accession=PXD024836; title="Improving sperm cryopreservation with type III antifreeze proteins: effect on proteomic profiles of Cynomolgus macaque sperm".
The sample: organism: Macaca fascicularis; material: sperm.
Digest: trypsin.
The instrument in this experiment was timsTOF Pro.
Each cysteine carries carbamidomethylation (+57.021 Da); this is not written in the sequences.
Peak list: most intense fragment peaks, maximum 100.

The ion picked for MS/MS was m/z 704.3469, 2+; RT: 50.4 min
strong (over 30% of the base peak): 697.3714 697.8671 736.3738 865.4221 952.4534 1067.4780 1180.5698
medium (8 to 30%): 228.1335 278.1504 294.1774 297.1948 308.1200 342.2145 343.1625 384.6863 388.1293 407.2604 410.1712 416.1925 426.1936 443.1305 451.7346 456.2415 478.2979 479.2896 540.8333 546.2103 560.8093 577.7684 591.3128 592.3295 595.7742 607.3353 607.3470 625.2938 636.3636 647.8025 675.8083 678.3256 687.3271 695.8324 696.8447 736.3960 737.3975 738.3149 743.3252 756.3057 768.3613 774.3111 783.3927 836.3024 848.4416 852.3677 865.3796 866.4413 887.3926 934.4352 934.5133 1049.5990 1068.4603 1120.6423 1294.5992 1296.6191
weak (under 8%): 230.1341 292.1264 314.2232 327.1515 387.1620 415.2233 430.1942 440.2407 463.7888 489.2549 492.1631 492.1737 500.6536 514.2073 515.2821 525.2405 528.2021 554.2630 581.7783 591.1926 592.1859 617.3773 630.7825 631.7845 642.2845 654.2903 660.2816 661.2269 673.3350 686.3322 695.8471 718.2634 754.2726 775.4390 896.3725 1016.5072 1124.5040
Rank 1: INLN[Deamidated]SEEEALFK
Est. probability: 99%
Close rivals: -
Chemical formula: C62H98N14O23; Bonds covered: 10 of 11; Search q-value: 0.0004; Residues the ladder does not order: F11-K12
Fragment ions: y2 at 294.1774, y3 at 407.2604, y4 at 478.2979, y5 at 607.3470, y6 at 736.3960, y7 at 865.4221, y8 at 952.4534, y9 at 1067.4780, y10 at 1180.5698, y11 at 1294.5992, y11^2+ at 647.8025, b2 at 228.1335, b4 at 456.2415, y8-H2O at 934.4352, y9-H2O^2+ at 525.2405, y10-H2O^2+ at 581.7783, b6-H2O at 654.2903, prec-NH3^2+ at 695.8471, int. EEE at 388.1293